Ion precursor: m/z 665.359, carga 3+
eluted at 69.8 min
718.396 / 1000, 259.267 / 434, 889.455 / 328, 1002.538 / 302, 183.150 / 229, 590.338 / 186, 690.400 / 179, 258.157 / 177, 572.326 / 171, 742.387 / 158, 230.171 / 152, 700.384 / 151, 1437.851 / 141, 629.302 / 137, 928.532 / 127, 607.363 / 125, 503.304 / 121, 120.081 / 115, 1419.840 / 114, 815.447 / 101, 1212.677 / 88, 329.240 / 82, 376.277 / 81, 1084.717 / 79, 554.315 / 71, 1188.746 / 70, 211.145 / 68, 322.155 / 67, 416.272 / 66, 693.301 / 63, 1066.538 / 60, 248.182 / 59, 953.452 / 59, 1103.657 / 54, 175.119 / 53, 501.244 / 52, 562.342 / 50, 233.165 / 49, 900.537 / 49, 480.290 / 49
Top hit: [+229.1629]-VSSSQPILFLQQDM[+15.9949]R
Assignment confidence: 0.99
Modifications: a TMT 6/10/11-plex tag on the N-terminus and oxidation on M14
Molecular formula: C84[13C]4H145N22[15N]O27S
Theoretical neutral mass: 1993.0506 Da
Explained intensity: 77%
Bond coverage: 11 of 14
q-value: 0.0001
Residues the ladder does not order: F9-L10, Q11-D13
Peak assignments:
175.119: y1
322.155: y2
693.301: y5
953.452: y7
1066.538: y8
329.240: b1
416.272: b2
503.304: b3
590.338: b4
718.396: b5
815.447: b6
928.532: b7
258.157: y2-CH4SO
501.244: y4-CH4SO
629.302: y5-CH4SO
742.387: y6-CH4SO
889.455: y7-CH4SO
1002.538: y8-CH4SO
1212.677: y10-CH4SO
572.326: b4-H2O
700.384: b5-H2O
562.342: a4
690.400: a5
900.537: a7
183.150: int PI-CO
211.145: int PI
120.081: imm. F
230.171: cleaved tag

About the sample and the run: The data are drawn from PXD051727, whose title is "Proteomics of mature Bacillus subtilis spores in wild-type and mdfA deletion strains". The sample analysed here came from Bacillus subtilis PY79. The sample: strain: PY79; material: mature spores; extract: high pH reversed-phase peptide fraction; fraction: 6. Protease for the digest: trypsin. Mass spectrometer: Orbitrap Fusion.